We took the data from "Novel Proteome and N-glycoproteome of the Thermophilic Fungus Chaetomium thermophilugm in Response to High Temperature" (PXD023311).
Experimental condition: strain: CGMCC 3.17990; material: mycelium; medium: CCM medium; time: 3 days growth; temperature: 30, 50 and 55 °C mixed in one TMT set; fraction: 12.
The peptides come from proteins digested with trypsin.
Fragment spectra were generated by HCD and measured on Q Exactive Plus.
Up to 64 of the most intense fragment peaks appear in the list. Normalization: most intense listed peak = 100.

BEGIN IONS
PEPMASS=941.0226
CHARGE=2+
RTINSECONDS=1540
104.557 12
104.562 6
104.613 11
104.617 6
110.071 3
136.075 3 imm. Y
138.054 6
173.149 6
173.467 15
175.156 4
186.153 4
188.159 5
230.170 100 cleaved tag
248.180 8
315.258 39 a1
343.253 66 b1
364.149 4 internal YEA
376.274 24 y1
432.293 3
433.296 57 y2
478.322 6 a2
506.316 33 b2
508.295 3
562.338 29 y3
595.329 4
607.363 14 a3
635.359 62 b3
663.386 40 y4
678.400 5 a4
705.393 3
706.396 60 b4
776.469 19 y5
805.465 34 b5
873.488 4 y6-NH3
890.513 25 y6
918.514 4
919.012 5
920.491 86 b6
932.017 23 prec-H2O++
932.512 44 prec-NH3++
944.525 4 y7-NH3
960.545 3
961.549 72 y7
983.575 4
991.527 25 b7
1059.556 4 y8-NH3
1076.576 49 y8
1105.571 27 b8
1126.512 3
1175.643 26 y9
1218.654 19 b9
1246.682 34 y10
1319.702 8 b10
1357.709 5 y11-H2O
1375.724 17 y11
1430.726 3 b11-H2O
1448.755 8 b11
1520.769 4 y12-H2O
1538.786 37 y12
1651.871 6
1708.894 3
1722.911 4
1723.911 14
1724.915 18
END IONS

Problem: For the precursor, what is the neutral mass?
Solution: Take the m/z, subtract 1.00728, multiply what remains by 2, and you get 1880.031 Da.

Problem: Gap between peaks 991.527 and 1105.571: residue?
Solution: Subtraction gives 114.044, which matches the residue mass of asparagine (N) (114.043).

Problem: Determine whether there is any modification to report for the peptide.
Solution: Yes. Modification(s): a TMT 6/10/11-plex tag on the N-terminus and a TMT 6/10/11-plex tag on K13.

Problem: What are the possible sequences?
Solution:
1. [TMT6plex]-IYEAVDANLTEGK[TMT6plex]: very high